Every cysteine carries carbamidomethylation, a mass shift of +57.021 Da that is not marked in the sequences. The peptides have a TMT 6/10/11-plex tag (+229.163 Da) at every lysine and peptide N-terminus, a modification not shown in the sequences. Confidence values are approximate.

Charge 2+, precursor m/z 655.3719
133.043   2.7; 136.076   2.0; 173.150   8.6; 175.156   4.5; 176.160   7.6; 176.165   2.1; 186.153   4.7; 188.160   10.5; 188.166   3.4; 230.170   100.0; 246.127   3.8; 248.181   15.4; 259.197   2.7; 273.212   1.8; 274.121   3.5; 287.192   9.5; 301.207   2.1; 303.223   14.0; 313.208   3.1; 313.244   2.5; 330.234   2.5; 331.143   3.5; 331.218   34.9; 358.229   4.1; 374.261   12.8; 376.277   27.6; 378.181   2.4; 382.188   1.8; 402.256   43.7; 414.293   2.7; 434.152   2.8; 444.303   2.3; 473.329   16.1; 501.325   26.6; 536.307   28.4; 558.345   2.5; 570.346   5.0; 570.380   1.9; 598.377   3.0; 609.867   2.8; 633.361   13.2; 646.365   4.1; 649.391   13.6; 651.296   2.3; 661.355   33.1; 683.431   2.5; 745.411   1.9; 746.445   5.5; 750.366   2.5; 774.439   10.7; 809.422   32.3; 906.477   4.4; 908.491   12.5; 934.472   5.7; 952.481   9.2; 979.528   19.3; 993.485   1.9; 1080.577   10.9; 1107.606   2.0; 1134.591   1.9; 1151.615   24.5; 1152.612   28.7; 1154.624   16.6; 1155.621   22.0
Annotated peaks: 376.277 -> y1 +K, 536.307 -> y2 +C, 649.391 -> y3 +L, 809.422 -> y4 +C, 908.491 -> y5 +V, 979.528 -> y6 +A, 331.218 -> b1 +T, 402.256 -> b2 +A, 501.325 -> b3 +V, 661.355 -> b4 +C, 774.439 -> b5 +L, 934.472 -> b6 +C, 303.223 -> a1, 374.261 -> a2, 473.329 -> a3, 633.361 -> a4, 746.445 -> a5, 906.477 -> a6, 646.365 -> prec-H2O++, 246.127 -> CL-CO internal, 274.121 -> CL internal, 331.143 -> AVC internal, 434.152 -> CLC internal, 133.043 -> imm(C(cam)), 230.170 -> tag ion
Leading candidate: TAVCLCK (prob. 99%)
Modified residues: only the fixed ones
Elemental formula: C50[13C]8H102N12[15N]2O15S2
Monoisotopic mass: 1308.7300 Da
Intensity explained: 67%
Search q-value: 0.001
Protein's organism: Rattus norvegicus

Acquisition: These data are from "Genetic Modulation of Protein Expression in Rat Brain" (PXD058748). Organism: Rattus norvegicus. Experimental condition: material: whole brain. Protein cleavage by trypsin. The peptide ions were fragmented by HCD; the mass spectrometer was Orbitrap Fusion.